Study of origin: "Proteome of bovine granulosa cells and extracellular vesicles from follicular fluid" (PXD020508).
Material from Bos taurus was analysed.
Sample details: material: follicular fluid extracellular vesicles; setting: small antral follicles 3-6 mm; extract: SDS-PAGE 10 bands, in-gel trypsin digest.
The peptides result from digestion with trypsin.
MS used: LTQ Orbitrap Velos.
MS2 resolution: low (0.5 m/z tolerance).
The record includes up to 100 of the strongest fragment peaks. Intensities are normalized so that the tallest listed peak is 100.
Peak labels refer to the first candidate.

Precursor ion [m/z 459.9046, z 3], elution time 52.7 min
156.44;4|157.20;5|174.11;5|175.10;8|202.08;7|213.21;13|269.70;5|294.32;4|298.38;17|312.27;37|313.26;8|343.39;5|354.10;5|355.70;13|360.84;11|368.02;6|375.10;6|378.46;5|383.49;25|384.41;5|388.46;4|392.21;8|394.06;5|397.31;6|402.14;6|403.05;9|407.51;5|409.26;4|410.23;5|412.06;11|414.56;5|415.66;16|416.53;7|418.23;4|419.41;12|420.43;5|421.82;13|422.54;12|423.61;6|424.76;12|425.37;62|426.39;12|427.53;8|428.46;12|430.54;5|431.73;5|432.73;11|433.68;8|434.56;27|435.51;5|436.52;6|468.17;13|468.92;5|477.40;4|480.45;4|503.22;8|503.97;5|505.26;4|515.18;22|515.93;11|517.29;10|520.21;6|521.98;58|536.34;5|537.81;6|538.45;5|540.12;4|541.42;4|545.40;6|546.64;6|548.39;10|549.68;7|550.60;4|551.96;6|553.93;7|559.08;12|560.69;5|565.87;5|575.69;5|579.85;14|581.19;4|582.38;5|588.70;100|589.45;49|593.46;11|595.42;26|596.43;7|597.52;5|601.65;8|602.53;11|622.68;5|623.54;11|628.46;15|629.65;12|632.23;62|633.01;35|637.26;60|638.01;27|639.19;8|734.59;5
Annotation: 175.10 = y1, 425.37 = y3, 213.21 = y3^2, 548.39 = b6-H2O, 593.46 = b13-H2O^2, 312.27 = y2 or b7^2, 602.53 = b13^2 or y13-H2O^2, 426.39 = y3+i
Best candidate: RPGSAPGASGDLHR - fairly confident, 95%
Modified residues: none
Intensity explained: 13%
Bond coverage: 2 of 13
Organism: Bos taurus